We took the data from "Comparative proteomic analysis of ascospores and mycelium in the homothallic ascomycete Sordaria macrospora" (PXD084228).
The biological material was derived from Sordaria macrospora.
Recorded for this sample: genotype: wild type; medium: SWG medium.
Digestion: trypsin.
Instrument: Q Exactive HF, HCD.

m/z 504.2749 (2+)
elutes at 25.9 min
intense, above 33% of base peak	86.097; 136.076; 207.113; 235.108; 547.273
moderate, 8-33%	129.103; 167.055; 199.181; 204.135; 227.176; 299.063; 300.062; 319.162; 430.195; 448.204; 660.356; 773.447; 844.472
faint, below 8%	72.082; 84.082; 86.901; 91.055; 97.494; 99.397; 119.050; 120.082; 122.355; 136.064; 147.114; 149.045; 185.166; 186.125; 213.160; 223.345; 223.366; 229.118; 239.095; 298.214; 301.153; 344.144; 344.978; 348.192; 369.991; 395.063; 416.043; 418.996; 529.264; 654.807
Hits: {"YAIIVEDGK": "99%"}
Mods: none
Formula: C46H74N10O15
Backbone bonds with an ion: 8 of 8
Source protein: Thioredoxin domain-containing protein (SMACR_05911, A0A8S9A200)
Organism: Sordaria macrospora
Observed mass: 1006.535 Da
Residues the ladder does not order: none
Ions assigned: Imm-Y at 136.076; Imm-L/I at 86.097; a(2) at 207.113; b(2) at 235.108; y(5) at 547.273; y(2) at 204.135; y(6) at 660.356; y(3) at 319.162; y(4) at 448.204; int II-CO at 199.181; int II at 227.176; y(7) at 773.447; y(4)-H2O at 430.195; y(1)-H2O at 129.103; y(8) at 844.472; b(3) at 348.192; int IV-CO at 185.166; Imm-K-NH3 at 84.082; int IV at 213.160; int AII at 298.214; y(1) at 147.114; y(2)-H2O at 186.125; y(5)-H2O at 529.264; int VED at 344.144; y(3)-H2O at 301.153; Imm-V at 72.082; int VE at 229.118